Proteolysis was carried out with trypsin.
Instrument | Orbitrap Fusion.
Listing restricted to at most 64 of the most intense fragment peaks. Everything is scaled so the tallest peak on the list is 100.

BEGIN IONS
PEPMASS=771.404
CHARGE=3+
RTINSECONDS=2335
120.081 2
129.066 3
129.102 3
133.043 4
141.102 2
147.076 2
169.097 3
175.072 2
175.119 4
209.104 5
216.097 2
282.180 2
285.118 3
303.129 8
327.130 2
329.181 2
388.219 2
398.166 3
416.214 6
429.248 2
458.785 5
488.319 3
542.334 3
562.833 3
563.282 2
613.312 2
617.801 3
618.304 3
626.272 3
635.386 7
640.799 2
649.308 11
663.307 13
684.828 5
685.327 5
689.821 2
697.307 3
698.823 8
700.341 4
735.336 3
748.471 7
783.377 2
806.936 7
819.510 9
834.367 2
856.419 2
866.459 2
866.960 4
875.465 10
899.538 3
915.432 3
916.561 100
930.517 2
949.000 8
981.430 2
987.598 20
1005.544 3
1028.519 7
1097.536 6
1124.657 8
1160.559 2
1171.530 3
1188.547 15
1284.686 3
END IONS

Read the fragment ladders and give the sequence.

The precursor has m/z 771.404 and charge 3+, which gives a neutral mass of 2311.190 Da.

Take water plus a proton (19.018) as the start and read the y series from the C-terminus:
y1 175.119: +156.101 = R
y? 488.319: +313.200 = a gap (residues unknown)
y? 635.386: +147.067 = F
y? 748.471: +113.085 = L/I
y? 819.510: +71.039 = A
y? 916.561: +97.051 = P
y? 987.598: +71.037 = A
y? 1124.657: +137.059 = H
y? 1284.686: +160.029 = C(+57.02)
Spacing between the final y ion and MH+: 1027.51 = a gap (residues unknown)

b-ion series, N-terminus onward, starting at 1.007 (a proton):
b2 175.072: +174.065 = maybe S + S
b3 303.129: +128.057 = Q
b4 416.214: +113.085 = L/I
b5 563.282: +147.068 = F
b6 700.341: +137.059 = H
b8 915.432: +215.091 = a gap that fits N + T, or Q + S (order open)
b9 1028.519: +113.087 = L/I
b10 1188.547: +160.028 = C(+57.02)

Reading, N- to C-terminus: [174.065]QLFH[215.091]LC[Carbamidomethyl]HAPALF[313.200]R (unresolved stretches are given as masses). Leu and Ile weigh the same, so both are written L.

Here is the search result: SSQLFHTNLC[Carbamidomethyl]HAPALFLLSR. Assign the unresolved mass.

- SS: calculated 174.064, observed 174.065
- TN: calculated 215.091, observed 215.091
- LLS: calculated 313.200, observed 313.200
The whole peptide comes to 2311.190 Da, against 2311.190 measured.

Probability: 0.99
Assignments:
y_1 +R	175.119
y_4 +LLS	488.319
y_5 +F	635.386
y_6 +L	748.471
y_7 +A	819.510
y_8 +P	916.561
y_8^2	458.785
y_9 +A	987.598
y_10 +H	1124.657
y_10^2	562.833
y_11 +C[Carbamidomethyl]	1284.686
y_14^2 +TNL	806.936
y_15^2 +H	875.465
y_16^2 +F	949.000
y_17^2 +L	1005.544
b_2 +SS	175.072
b_3 +Q	303.129
b_4 +L	416.214
b_5 +F	563.282
b_6 +H	700.341
b_8 +TN	915.432
b_9 +L	1028.519
b_10 +C[Carbamidomethyl]	1188.547
b_11^2 +H	663.307
b_12^2 +A	698.823
y_8-NH3	899.538
y_15-H2O^2	866.459
b_3-H2O	285.118
b_7-H2O	783.377
b_10-NH3	1171.530
b_12-H2O^2	689.821
a_2	147.076
a_4	388.219
a_10	1160.559
int. AP-CO	141.102
int. AP	169.097
int. HA	209.104
int. SQ	216.097
int. PAL	282.180
int. SQL	329.181
int. PALF	429.248
int. PALFL	542.334
Imm-F	120.081
Imm-C(cam)	133.043
y_15-H2O^2+i	866.960